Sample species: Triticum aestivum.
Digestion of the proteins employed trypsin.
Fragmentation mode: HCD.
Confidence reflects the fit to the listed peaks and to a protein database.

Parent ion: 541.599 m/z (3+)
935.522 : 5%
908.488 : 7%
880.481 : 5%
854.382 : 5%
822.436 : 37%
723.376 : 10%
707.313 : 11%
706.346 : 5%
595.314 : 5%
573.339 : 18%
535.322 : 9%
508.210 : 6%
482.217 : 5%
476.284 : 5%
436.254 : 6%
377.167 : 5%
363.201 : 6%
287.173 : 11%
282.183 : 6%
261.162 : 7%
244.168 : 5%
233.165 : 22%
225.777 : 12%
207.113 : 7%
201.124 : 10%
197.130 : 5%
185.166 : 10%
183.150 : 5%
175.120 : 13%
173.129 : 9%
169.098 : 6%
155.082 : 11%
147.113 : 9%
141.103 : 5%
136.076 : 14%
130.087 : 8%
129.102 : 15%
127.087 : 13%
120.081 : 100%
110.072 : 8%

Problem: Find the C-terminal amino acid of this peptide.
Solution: Lysine, K.

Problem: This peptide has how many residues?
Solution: A total of 15 residues.

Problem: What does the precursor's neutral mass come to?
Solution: 1621.775 Da, from (m/z − 1.00728) × 3.

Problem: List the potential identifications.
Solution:
#1 GPPALVFSFAQMDDK: 0.99

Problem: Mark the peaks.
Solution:
120.08 immonium F
127.09 a2
129.10 y1-H2O
130.09 y1-NH3
147.11 y1
155.08 b2
282.18 int(PAL)
377.17 y3
436.25 b5
508.21 y4
535.32 b6
707.31 y6
854.38 y7

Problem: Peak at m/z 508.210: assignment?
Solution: The ion at m/z 508.210 is y4, corresponding to the last 4 residues (MDDK), charge 1+.